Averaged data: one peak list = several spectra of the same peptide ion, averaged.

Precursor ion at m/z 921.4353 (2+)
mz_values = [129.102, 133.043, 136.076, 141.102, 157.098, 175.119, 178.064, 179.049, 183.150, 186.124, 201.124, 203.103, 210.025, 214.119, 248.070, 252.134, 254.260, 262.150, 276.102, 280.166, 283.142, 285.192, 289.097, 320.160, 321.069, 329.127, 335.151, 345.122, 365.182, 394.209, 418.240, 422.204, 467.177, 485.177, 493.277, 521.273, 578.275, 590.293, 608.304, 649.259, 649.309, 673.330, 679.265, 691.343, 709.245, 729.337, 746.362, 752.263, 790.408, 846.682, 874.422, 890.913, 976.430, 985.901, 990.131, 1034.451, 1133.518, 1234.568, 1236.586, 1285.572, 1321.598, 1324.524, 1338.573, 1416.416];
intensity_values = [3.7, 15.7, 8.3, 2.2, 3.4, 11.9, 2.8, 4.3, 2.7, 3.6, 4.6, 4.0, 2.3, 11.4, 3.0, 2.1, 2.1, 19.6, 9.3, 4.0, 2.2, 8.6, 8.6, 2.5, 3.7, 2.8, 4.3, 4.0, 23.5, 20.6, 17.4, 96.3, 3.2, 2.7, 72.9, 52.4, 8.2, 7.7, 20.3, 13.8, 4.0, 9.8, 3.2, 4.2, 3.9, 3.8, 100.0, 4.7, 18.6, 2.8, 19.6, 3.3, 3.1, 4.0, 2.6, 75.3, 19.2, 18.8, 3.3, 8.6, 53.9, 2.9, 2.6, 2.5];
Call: Q[Gln->pyro-Glu]PVGGVSTVC[Carbamidomethyl]QPAC[Carbamidomethyl]GVSR - 0.99
PTMs: cyclisation to pyroglutamate on Q1, carbamidomethylation on C10 and carbamidomethylation on C14 | Calculated monoisotopic mass: 1840.8560 Da | Share of listed intensity explained: 83% | Cleavages seen: 13 of 17
Annotation: 129.102 int VG-28, 133.043 Imm-C(cam), 157.098 int VG, 175.119 y1, 201.124 int TV, 214.119 int VGG, 262.150 y2, 280.166 a3, 289.097 int C[Carbamidomethyl]Q, 329.127 int PAC[Carbamidomethyl], 365.182 b4, 394.209 a5, 418.240 y4, 422.204 b5, 493.277 a6, 521.273 b6, 578.275 y5, 590.293 b7-18, 608.304 b7, 649.309 y6, 691.343 b8-18, 729.337 y7-17, 746.362 y7, 790.408 b9-18, 874.422 y8, 1034.451 y9, 1133.518 y10, 1234.568 y11, 1321.598 y12

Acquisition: The sample material stems from Homo sapiens. Fragmentation | HCD.